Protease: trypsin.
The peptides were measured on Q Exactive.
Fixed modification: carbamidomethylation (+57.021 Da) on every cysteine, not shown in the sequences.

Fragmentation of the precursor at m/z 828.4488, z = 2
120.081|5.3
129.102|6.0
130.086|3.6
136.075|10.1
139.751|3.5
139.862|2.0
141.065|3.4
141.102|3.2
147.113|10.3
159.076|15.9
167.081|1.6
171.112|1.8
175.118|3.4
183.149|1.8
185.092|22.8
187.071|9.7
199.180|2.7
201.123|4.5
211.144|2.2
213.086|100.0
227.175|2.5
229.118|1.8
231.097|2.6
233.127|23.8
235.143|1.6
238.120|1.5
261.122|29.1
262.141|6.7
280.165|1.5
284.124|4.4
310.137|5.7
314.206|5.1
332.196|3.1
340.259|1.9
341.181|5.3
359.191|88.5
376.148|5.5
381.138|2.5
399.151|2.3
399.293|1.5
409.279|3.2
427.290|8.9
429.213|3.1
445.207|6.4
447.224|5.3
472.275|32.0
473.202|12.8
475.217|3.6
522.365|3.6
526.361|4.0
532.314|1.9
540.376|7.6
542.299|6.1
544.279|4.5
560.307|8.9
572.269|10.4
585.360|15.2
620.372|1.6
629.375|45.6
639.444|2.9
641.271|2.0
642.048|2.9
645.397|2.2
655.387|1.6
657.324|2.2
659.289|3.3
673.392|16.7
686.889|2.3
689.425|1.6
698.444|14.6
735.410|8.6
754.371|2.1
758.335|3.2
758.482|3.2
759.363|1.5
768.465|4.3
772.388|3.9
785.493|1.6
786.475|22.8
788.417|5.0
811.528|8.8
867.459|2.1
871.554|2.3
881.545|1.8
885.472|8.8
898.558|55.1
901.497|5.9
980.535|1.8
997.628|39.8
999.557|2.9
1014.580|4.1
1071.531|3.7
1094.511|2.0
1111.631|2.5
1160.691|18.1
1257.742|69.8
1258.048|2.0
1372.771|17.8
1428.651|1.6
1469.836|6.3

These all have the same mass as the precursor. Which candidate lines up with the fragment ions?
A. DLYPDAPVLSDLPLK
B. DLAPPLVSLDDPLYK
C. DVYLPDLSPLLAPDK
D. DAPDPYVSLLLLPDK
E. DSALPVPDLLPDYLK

DAPDPYVSLLLLPDK, labeled D. b and y ions matched in the spectrum: 4 for A, 2 for B, 3 for C, 21 for D and 1 for E.

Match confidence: 99%
Peak labels:
- 129.102: y1-H2O
- 130.086: y1-NH3
- 136.075: immonium Y
- 147.113: y1
- 159.076: a2
- 183.149: int. LP-CO
- 185.092: int. PD-CO
- 187.071: b2
- 199.180: int. LL-CO
- 201.123: int. SL
- 211.144: int. LP
- 213.086: int. PD
- 227.175: int. LL
- 233.127: int. PY-CO
- 261.122: int. PY
- 262.141: y2
- 284.124: b3
- 310.137: int. PDP
- 314.206: int. SLL
- 340.259: int. LLL
- 341.181: y3-H2O
- 359.191: y3
- 376.148: int. DPY
- 381.138: b4-H2O
- 399.151: b4
- 427.290: int. SLLL
- 447.224: int. PYVS
- 472.275: y4
- 473.202: int. PDPY
- 475.217: int. DPYV
- 560.307: int. PYVSL
- 572.269: int. PDPYV
- 585.360: y5
- 620.372: y11-H2O²⁺
- 629.375: y11²⁺
- 673.392: int. PYVSLL
- 686.889: y12²⁺
- 698.444: y6
- 735.410: y13²⁺
- 758.335: b7
- 811.528: y7
- 898.558: y8
- 997.628: y9
- 1071.531: b10
- 1160.691: y10
- 1257.742: y11
- 1372.771: y12
- 1469.836: y13